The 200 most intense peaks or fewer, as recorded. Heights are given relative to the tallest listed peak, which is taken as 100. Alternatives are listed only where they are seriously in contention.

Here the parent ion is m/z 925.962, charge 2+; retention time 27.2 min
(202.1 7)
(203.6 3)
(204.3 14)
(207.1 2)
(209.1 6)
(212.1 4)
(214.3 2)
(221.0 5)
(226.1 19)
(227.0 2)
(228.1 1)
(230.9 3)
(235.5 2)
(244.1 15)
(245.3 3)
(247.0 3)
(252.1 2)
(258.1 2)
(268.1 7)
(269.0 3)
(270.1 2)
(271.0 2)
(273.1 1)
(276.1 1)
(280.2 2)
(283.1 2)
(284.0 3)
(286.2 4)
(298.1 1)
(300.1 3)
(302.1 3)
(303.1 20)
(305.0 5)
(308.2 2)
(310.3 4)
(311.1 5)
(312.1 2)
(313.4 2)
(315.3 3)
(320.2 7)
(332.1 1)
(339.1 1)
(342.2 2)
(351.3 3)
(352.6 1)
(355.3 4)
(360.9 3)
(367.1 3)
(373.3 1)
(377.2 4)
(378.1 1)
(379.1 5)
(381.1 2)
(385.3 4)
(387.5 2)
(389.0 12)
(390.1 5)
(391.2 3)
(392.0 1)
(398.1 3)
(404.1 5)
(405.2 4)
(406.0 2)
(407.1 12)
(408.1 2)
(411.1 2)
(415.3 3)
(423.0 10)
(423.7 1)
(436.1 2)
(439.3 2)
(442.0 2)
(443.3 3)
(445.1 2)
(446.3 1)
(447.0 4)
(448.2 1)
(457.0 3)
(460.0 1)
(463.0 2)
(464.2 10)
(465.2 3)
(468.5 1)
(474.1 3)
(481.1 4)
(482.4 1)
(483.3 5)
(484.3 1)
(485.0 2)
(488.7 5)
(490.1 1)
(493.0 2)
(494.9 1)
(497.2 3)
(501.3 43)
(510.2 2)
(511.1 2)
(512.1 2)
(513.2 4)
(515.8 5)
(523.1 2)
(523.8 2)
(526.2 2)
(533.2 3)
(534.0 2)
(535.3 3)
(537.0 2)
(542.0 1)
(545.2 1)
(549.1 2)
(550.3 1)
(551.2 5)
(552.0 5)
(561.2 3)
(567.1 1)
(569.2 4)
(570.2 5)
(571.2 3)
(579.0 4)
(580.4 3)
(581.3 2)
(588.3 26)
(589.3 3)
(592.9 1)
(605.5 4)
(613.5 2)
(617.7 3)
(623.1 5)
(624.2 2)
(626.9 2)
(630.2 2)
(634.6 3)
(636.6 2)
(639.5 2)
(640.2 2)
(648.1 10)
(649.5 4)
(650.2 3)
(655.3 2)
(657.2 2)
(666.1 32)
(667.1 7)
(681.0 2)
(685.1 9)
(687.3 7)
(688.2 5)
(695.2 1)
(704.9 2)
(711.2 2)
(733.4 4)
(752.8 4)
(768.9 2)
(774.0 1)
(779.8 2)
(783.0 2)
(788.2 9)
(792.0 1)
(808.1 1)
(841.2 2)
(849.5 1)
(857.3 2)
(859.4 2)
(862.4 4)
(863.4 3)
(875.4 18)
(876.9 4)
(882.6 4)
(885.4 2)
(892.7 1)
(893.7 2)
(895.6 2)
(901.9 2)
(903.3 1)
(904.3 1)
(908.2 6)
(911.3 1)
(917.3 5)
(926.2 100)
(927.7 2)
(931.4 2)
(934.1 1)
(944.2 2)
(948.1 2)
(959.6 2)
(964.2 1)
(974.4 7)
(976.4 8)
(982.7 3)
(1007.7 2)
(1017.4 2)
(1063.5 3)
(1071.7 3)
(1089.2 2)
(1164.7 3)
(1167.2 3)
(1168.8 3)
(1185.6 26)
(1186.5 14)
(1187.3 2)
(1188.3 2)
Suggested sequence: DKYGSDPNVSTVSPTVGK (confidence 99%)
Modifications: none; Elemental formula: C79H127N21O30; Calculated mass: 1849.9058 Da; Intensity explained: 36%; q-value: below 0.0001; Source protein: Protein translocase subunit SecDF (secDF, O32047); Precursor neutral mass: 1849.909 Da
Ion assignments: 204.3 is y2 | 303.1 is y3 | 404.1 is y4 | 501.3 is y5 | 588.3 is y6 | 687.3 is y7 | 875.4 is y9 | 974.4 is y10 | 1185.6 is y12 | 244.1 is b2 | 407.1 is b3 | 464.2 is b4 | 551.2 is b5 | 666.1 is b6 | 976.4 is b9 | 1063.5 is b10 | 286.2 is y3-NH3 | 226.1 is b2-H2O | 389.0 is b3-H2O | 379.1 is a3 | 436.1 is a4 | 408.1 is b3+i | 465.2 is b4+i | 589.3 is y6+i | 667.1 is b6+i | 1186.5 is y12+i

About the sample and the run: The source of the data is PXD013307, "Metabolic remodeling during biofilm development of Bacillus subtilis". This sample is of Bacillus subtilis subsp. subtilis NCIB 3610 = ATCC 6051 = DSM 10 origin. Experimental condition: strain: NCIB 3610; material: pellicle biofilm cells; time: 32 h. The enzyme used for digestion was trypsin. Ion dissociation was performed by HCD. Low-resolution MS/MS; allow 0.5 m/z on fragment masses.